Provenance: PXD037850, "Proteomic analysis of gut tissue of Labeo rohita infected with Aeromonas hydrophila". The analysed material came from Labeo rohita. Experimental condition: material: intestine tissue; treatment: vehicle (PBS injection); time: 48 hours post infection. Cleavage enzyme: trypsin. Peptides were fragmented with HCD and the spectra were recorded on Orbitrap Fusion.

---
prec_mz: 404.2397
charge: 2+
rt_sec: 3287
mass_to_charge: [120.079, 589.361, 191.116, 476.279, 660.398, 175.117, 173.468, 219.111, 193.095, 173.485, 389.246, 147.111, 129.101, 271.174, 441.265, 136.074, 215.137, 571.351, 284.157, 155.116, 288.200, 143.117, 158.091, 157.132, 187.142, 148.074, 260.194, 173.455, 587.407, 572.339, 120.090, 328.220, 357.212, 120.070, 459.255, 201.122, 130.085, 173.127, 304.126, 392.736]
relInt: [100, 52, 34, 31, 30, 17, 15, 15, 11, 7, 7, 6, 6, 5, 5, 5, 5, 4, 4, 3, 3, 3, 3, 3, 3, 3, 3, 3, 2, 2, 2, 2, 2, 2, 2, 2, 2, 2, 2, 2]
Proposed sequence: FALSTLR (almost certain, 99%)
PTMs: none | Monoisotopic mass: 806.4650 Da | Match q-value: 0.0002 | Neutral mass: 806.465 Da | Residues the ladder does not order: none
Annotated peaks:
immonium F: 120.079
y1-NH3: 158.091
int. LS-CO: 173.127
y1: 175.117
int. TL-CO: 187.142
a2: 191.116
int. LS: 201.122
int. TL: 215.137
b2: 219.111
y2-NH3: 271.174
y2: 288.200
y3: 389.246
y4-NH3: 459.255
y4: 476.279
y5-H2O: 571.351
y5-NH3: 572.339
y5: 589.361
y6: 660.398